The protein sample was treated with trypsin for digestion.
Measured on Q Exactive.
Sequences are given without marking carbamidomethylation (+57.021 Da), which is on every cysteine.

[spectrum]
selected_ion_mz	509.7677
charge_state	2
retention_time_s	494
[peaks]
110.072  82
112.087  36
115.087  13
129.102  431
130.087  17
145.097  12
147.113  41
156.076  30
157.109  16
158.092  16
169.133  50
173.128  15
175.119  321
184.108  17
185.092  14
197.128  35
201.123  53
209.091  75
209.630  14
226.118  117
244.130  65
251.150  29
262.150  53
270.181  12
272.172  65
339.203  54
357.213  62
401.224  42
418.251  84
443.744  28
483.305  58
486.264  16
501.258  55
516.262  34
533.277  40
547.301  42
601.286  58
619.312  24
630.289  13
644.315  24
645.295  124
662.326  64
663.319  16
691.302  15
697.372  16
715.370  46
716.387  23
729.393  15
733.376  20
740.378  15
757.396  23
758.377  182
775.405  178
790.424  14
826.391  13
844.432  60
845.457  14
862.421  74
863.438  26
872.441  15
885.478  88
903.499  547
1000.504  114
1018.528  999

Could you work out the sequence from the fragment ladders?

The precursor's neutral mass is 1017.521 Da, given m/z 509.7677 and charge 2+.

We read the y series from the C-terminus, starting from water plus a proton (19.018):
y1 175.119: +156.101 = R
y3 418.251: +243.132 = a gap (could be D + K, or R + S, in either order)
y4 533.277: +115.026 = D
y5 662.326: +129.049 = E
y6 775.405: +113.079 = L/I
y7 903.499: +128.094 = K
Taking the last y ion from MH+ leaves 115.03 = D

From a start of one proton (1.007), the b ions read from the N-terminal end:
b2 244.130: +243.123 = a gap (could be D + K, or R + S, in either order)
b3 357.213: +113.083 = L/I
b5 601.286: +244.073 = a gap (could be D + E, or M(+15.99) + P, in either order)
Mass difference, last b ion to MH+ minus H2O: 399.23 = an unread stretch

Sequence with mass gaps: DKLED{243.132}R. Leu and Ile weigh the same, so both are written L.

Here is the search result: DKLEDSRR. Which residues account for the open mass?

Gap 243.132 -> SR (243.133)
Whole peptide: calculated 1017.520 Da, measured 1017.521.

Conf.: 0.99
Matched peaks: y1 (175.119), y3 (418.251), y4 (533.277), y5 (662.326), y6 (775.405), y7 (903.499), b2 (244.130), b3 (357.213), b5 (601.286), y1-H2O (157.109), y1-NH3 (158.092), y3-NH3 (401.224), y5-H2O (644.315), y5-NH3 (645.295), y6-H2O (757.396), y6-NH3 (758.377), y7-H2O (885.478), y7-NH3++ (443.744), b2-H2O (226.118), b3-H2O (339.203), precursor-NH3++ (501.258), precursor (1018.528), immonium R-NH3 (112.087)